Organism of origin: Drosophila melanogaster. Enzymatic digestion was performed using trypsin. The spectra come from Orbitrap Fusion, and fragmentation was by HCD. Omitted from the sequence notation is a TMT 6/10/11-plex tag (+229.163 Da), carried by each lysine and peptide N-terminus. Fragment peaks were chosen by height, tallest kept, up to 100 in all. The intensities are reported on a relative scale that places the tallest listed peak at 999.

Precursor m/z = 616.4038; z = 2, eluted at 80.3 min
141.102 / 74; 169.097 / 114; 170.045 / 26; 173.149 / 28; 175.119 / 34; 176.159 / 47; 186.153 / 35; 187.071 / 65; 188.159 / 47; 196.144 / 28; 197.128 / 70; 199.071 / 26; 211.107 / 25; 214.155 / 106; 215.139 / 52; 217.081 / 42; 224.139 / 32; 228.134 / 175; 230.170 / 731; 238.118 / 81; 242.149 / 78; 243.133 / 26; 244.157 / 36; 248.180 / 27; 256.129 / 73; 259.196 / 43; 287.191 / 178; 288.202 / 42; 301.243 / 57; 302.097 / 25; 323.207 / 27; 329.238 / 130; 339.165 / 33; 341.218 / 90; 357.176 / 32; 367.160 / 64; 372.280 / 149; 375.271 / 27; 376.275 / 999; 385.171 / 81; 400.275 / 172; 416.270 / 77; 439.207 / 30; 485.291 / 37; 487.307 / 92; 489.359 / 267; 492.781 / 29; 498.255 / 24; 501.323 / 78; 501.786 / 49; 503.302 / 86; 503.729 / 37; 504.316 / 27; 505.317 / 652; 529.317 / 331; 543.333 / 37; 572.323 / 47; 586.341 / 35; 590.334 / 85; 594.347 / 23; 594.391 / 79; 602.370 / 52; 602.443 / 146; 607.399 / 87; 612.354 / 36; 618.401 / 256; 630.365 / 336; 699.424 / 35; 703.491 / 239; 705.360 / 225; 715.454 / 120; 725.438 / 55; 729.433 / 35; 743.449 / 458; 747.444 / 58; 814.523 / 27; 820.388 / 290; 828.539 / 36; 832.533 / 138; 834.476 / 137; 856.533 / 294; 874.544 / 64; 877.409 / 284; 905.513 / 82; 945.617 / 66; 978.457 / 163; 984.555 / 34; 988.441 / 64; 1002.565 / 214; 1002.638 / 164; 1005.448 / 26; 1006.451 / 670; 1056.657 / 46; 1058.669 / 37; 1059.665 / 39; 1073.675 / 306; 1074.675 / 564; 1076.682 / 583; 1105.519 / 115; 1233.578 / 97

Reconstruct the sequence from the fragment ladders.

In neutral form, the 2+ precursor at m/z 616.4038 has a mass of 1230.793 Da.

y ladder from the C-terminus, baseline water + proton = 19.018:
y1 376.275: +357.257 = K(+229.16)
y2 489.359: +113.084 = L/I
y3 602.443: +113.084 = L/I
y4 703.491: +101.048 = T
y5 832.533: +129.042 = E
y6 945.617: +113.084 = L/I
Mass difference, last y ion to MH+: 286.18 = G with the terminal +229.16

The b series is read from the N-terminus and starts from a proton (1.007):
b1 287.191: +286.184 = G with the terminal +229.16
b2 400.275: +113.084 = L/I
b3 529.317: +129.042 = E
b4 630.365: +101.048 = T
b5 743.449: +113.084 = L/I
b6 856.533: +113.084 = L/I
Delta mass, final b ion to full peptide (MH+ minus water): 357.26 = K(+229.16)

The matched peptide is GLETLIK, calculated mass 1230.795 Da. Caveat: nothing in these steps tells L from I.

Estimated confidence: 0.99
Marked peaks:
y1+: 376.275
y2+: 489.359
y3+: 602.443
y4+: 703.491
y5+: 832.533
y6+: 945.617
b1+: 287.191
b2+: 400.275
b3+: 529.317
b4+: 630.365
b5+: 743.449
b6+: 856.533
y5-H2O+: 814.523
b4-H2O+: 612.354
b5-H2O+: 725.438
a1+: 259.196
a2+: 372.280
a3+: 501.323
a4+: 602.370
a5+: 715.454
a6+: 828.539
precursor-H2O++: 607.399
whole tag: 230.170